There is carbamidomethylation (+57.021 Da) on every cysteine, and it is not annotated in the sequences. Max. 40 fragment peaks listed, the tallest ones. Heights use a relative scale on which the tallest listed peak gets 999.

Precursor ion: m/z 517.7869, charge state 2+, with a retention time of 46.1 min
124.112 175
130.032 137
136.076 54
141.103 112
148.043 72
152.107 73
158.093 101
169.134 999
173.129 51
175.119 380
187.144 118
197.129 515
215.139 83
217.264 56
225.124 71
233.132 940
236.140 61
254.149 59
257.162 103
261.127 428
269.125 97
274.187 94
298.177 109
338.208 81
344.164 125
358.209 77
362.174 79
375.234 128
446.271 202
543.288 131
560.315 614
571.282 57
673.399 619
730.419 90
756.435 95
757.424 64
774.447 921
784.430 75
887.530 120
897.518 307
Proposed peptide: M(+15.99)LTINATVR
P(correct): 99%
PTMs: oxidation on M1; Formula: C43H79N13O14S; Calculated mass: 1033.5590 Da; Error: +0.2 ppm; Share of listed intensity explained: 70%; Cleavages seen: 8 of 8; Organism: Proteus mirabilis; Neutral mass: 1033.559 Da
Peak labels:
233.132  a2
774.447  y7
673.399  y6
560.315  y5
197.129  b2-64
261.127  b2
175.119  y1
446.271  y4
543.288  y5-17
375.234  y3
344.164  b3-18
887.530  y8
187.144  internal LT-28
298.177  b3-64
257.162  y2-17
158.093  y1-17
756.435  y7-18
274.187  y2
215.139  internal LT
362.174  b3
358.209  y3-17
757.424  y7-17

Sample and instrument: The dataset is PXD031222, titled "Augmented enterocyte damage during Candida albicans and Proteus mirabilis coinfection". Species in the dataset: Candida albicans and Proteus mirabilis HI4320. Experimental condition: strain: HI4320; medium: KBM cell culture medium; treatment: none (unconditioned medium); time: 5 h. Digestion of the proteins employed trypsin. Instrument | Q Exactive HF.